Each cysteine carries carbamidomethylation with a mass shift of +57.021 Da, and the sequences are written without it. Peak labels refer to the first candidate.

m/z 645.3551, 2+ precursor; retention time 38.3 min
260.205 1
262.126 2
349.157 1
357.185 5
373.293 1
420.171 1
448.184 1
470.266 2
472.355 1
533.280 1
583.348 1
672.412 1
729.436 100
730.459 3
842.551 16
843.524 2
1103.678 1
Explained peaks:
y2+	260.21
y3+	373.29
y4+	472.36
y6+	672.41
y7+	729.44
y8+	842.55
y11+	1103.68
b5+	448.18
int GGF	262.13
int GAEV	357.19
Suggested sequence: ADGGFLGAEVILK
Est. probability: 99%
Modified residues: none
Elemental formula: C59H96N14O18
Calculated mass: 1288.7027 Da
Explained intensity: 92%
Cleavages seen: 7 of 12
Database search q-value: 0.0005
Source protein: Aminomethyltransferase (COLO4_31797, A0A1R3H3A5)
Residues: 302-314
Neutral mass: 1288.696 Da

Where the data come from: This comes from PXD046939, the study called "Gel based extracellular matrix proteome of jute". Sampled organism(s): Corchorus olitorius. Conditions of this sample: strain: O-4; material: seedling. Proteolysis was carried out with trypsin. The mass spectrometer used for acquisition was TripleTOF 6600.